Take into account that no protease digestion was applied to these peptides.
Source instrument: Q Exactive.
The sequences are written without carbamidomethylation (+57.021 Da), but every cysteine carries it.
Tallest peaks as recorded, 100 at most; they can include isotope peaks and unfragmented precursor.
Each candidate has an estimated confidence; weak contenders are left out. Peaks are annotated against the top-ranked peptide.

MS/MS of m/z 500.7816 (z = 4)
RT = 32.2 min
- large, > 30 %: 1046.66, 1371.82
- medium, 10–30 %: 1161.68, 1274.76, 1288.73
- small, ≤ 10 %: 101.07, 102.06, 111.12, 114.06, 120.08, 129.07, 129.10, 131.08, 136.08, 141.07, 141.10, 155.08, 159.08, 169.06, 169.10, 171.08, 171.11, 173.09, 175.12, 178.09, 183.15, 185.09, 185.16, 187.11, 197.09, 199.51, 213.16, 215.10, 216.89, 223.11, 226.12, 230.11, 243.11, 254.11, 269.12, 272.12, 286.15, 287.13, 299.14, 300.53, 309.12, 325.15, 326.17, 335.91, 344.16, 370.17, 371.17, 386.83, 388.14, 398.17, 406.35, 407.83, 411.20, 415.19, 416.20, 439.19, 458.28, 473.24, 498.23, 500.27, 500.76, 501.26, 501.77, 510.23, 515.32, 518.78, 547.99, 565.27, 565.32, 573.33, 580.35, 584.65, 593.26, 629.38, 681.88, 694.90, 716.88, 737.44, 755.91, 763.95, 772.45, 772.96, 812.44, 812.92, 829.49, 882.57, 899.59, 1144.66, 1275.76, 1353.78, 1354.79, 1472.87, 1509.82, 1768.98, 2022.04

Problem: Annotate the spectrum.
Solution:
175.12: y1
899.59: y7
300.53: y7+++
1046.66: y8
1161.68: y9
1274.76: y10
1371.82: y11
1472.87: y12
772.45: y13++
829.49: y14++
114.06: b1
215.10: b2
272.12: b3
882.57: y7-NH3
1144.66: y9-NH3
629.38: y10-NH3++
763.95: y13-NH3++
1768.98: y16-NH3
197.09: b2-H2O
254.11: b3-H2O
325.15: b4-H2O
439.19: b5-H2O
510.23: b6-H2O
187.11: a2
101.07: int. GA-CO
129.07: int. GA
131.08: int. TG-CO
141.07: int. TG-H2O
155.08: int. AT-H2O
159.08: int. TG
173.09: int. AT
185.09: int. PS
230.11: int. TGA
243.11: int. GAN
269.12: int. NAT-H2O
287.13: int. NAT
326.17: int. PLD
344.16: int. TGAN
473.24: int. PLDF
120.08: Imm-F
1275.76: y10 13C

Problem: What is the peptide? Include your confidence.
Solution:
#1 [+42.0106]-ATGANATPLDFPSKKRKR: 0.99

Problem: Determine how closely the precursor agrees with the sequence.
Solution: Theoretical m/z 500.7814; mass error +0.5 ppm.

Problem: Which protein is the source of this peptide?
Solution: Splicing factor 1 (SF1, Q15637, Homo sapiens), residues 2 to 19; number of other genes with the same peptide: 1.

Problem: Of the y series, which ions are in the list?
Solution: y1, y7, y8, y9, y10, y11, y12, y13 and y14.

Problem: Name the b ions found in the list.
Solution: b1, b2 and b3.